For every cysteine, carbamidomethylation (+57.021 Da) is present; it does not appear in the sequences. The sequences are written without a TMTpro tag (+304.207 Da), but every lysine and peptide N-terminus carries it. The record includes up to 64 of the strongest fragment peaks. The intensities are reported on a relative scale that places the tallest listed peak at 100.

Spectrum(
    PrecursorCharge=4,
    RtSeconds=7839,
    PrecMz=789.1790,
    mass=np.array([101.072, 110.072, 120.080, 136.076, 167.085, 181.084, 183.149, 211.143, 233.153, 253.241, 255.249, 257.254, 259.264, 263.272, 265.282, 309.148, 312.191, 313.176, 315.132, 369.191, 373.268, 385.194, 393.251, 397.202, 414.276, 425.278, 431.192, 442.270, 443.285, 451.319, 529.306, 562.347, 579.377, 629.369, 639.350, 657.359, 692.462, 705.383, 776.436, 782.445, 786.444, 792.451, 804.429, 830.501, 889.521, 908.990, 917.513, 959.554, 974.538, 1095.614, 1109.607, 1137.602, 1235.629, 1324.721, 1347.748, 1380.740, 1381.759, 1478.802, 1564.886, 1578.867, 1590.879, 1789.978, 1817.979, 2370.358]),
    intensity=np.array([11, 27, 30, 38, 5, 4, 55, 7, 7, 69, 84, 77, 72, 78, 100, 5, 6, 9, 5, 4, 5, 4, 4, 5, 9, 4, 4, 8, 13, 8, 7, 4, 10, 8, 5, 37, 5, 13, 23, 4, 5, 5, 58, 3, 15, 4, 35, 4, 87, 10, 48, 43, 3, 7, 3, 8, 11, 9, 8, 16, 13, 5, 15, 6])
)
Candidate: VIPSQEHLDGPLPEPFTNGEIQK - 90%
Elemental formula: C130[13C]14H227N31[15N]4O43 | Cleavages seen: 7 of 22 | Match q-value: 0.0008 | Observed mass: 3152.687 Da | Order not shown by the fragments: V1-H7, L8-G10, P11-L12, P13-E14, P15-E20
Assigned peaks:
| m/z | ion |
|---|---|
| 451.319 | y1+ |
| 579.377 | y2+ |
| 692.462 | y3+ |
| 1095.614 | b7+ |
| 1380.740 | b10+ |
| 1590.879 | b12+ |
| 908.990 | b14++ |
| 562.347 | y2-NH3+ |
| 101.072 | imm Q |
| 110.072 | imm H |
| 120.080 | imm F |

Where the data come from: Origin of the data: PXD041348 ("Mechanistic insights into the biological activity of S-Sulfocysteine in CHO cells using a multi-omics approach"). The biological material was derived from Cricetulus griseus. The sample: run type: fraction series; strain: CHO-K1 GS; material: cells; extract: tryptic peptides, high pH reversed-phase fraction; fraction: fraction 3. The digesting enzyme was trypsin. The spectra were recorded on timsTOF Pro.